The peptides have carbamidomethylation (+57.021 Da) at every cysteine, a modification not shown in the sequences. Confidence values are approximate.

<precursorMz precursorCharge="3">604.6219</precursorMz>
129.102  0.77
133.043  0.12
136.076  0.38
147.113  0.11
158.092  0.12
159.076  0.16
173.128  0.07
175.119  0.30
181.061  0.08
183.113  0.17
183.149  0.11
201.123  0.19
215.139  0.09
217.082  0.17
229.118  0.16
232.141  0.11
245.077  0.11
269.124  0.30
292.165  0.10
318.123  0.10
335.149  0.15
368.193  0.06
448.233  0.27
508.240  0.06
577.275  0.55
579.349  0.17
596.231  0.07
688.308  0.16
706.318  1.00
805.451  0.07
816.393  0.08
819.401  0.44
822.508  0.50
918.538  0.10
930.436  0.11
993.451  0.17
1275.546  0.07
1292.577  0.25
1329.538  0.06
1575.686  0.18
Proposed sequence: LDYKTDEQLEELCR
Assignment confidence: 99%
Also possible: nothing close
Modified residues: only the fixed ones | Chemical formula: C76H122N20O29S | Protein's organism: Schistosoma mansoni | Neutral mass: 1810.844 Da
Explained peaks: 133.043 (Imm-C(cam)), 136.076 (Imm-Y), 158.092 (y1-NH3), 175.119 (y1), 201.123 (a2), 217.082 (TD internal), 229.118 (b2), 245.077 (DE internal), 292.165 (YK internal), 318.123 (y2-NH3), 335.149 (y2), 448.233 (y3), 508.240 (DYKT internal), 577.275 (y4), 688.308 (y5-H2O), 706.318 (y5), 819.401 (y6), 930.436 (y7-NH3), 993.451 (b8), 1275.546 (y10-NH3), 1292.577 (y10)

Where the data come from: The biological material was derived from Schistosoma mansoni. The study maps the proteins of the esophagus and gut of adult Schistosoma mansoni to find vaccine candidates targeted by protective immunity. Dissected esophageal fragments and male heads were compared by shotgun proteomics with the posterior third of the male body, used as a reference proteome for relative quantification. Sample conditions: material: esophageal fragment; time: adult, 45 days after mouse infection. The sample was digested using trypsin.